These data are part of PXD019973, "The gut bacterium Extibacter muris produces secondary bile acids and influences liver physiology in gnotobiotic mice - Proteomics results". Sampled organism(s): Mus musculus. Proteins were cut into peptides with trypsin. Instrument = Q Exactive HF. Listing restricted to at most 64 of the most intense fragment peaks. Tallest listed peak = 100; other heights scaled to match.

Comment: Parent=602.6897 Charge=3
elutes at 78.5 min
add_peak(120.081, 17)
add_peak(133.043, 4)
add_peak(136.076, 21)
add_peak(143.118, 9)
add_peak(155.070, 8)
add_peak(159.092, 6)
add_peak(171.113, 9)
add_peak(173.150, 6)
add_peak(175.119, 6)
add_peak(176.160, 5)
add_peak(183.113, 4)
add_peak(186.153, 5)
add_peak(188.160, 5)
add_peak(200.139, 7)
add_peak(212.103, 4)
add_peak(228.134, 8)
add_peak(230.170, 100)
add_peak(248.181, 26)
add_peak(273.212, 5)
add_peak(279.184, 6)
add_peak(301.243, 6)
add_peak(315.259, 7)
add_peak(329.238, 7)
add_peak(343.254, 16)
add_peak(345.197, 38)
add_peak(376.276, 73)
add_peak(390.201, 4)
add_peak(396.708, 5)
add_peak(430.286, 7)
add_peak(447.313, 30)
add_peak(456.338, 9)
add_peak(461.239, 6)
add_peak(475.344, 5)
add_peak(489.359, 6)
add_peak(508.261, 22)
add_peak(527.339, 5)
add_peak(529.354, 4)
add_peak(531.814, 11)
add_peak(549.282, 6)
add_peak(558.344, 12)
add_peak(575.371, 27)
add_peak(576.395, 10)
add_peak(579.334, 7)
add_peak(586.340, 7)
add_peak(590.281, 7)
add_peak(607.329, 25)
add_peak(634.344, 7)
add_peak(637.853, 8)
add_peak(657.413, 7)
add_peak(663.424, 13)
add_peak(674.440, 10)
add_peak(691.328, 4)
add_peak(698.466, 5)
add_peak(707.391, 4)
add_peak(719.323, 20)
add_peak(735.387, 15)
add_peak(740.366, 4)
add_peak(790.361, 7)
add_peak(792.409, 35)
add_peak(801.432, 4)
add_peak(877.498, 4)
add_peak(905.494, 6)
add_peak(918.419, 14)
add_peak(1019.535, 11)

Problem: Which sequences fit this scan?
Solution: (+229.16)-N(+0.98)YVQGINLVQAK(+229.16)
Conf.: confident
Alternative assignments: nothing close

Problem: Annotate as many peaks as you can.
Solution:
- immonium Y, 136.076
- internal GI-CO, 143.118
- internal GI, 171.113
- internal VQ-CO, 200.139
- internal VQ, 228.134
- tag ion, 230.170
- b1, 345.197
- y1, 376.276
- y2-NH3, 430.286
- y2, 447.313
- b2, 508.261
- y3-NH3, 558.344
- y3, 575.371
- a3, 579.334
- b3, 607.329
- y4-NH3, 657.413
- y4, 674.440
- a4, 707.391
- b4, 735.387
- b5, 792.409
- a6, 877.498
- b6, 905.494
- b7, 1019.535

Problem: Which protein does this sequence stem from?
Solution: Large ribosomal subunit protein bL12m (Mrpl12, Q9DB15), residues 154 to 165.